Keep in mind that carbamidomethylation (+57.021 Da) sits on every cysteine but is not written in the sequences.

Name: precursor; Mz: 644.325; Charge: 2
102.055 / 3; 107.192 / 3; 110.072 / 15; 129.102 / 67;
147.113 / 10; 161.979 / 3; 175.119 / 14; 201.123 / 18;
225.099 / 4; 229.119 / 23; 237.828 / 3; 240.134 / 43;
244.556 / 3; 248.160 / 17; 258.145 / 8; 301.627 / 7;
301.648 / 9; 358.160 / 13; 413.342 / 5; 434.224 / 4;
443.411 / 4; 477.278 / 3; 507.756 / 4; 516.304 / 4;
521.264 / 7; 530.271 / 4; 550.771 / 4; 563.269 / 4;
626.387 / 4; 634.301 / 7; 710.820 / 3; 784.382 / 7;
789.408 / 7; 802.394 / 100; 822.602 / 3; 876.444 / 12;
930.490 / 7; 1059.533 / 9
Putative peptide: VEEKPAAEGETK (prob. 0.99)
Elemental formula: C54H90N14O22; Intensity explained: 75%; Backbone bonds with an ion: 8 of 11; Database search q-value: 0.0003
Peaks accounted for:
imm(E) 102.055
y1-H2O 129.102
y1 147.113
a2 201.123
b2 229.119
PAA internal 240.134
y2 248.160
EK internal 258.145
b3 358.160
y4 434.224
y10-H2O^2+ 521.264
y10^2+ 530.271
y5 563.269
y6 634.301
y8-H2O 784.382
y8 802.394
y9 930.490
y10 1059.533

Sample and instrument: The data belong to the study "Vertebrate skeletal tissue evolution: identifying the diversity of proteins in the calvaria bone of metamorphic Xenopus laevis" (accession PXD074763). Sample source (organism): Xenopus laevis. The enzyme used for digestion was trypsin. The spectra were recorded on Q Exactive HF-X. Processing: isotope clusters collapsed and converted to charge 1; other peaks left as measured.